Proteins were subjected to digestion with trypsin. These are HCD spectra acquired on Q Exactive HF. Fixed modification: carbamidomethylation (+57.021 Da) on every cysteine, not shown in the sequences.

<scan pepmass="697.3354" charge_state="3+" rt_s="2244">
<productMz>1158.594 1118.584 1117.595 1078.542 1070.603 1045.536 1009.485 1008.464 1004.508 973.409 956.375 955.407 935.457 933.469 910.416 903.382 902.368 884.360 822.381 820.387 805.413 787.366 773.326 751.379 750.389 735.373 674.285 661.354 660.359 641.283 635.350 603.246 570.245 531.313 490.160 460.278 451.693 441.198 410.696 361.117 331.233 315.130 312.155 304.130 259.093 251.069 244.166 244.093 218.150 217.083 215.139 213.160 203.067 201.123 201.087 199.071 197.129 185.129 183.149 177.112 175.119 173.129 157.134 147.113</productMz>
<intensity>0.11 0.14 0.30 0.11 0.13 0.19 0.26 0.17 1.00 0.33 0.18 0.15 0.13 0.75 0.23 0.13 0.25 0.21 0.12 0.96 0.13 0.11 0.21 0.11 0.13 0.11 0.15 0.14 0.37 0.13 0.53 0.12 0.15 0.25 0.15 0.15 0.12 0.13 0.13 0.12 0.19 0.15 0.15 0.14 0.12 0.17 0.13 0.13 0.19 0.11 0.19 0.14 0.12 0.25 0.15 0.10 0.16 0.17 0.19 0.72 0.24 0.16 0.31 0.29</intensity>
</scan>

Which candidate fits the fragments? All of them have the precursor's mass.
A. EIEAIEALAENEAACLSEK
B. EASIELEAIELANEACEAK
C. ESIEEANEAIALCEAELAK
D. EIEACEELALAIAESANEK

Pick C, ESIEEANEAIALCEAELAK. Matched b and y fragment ions: 1 for A, 3 for B, 15 for C and 3 for D.

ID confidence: 99%
Identified fragments:
y1 147.113
int(AI-CO) 157.134
int(AI) 185.129
b2-H2O 199.071
int(EA) 201.087
y2-NH3 201.123
b2 217.083
y2 218.150
int(NE) 244.093
int(EE) 259.093
b3-H2O 312.155
int(EAN) 315.130
y3 331.233
int(CEA) 361.117
y7 2+ 410.696
b4-H2O 441.198
y4 460.278
int(CEAE) 490.160
y5 531.313
b5-H2O 570.245
b6-H2O 641.283
y6 660.359
b7 773.326
y7 820.387
b8-H2O 884.360
b8 902.368
y8 933.469
b9-H2O 955.407
b9-NH3 956.375
b9 973.409
y9 1004.508
y10 1117.595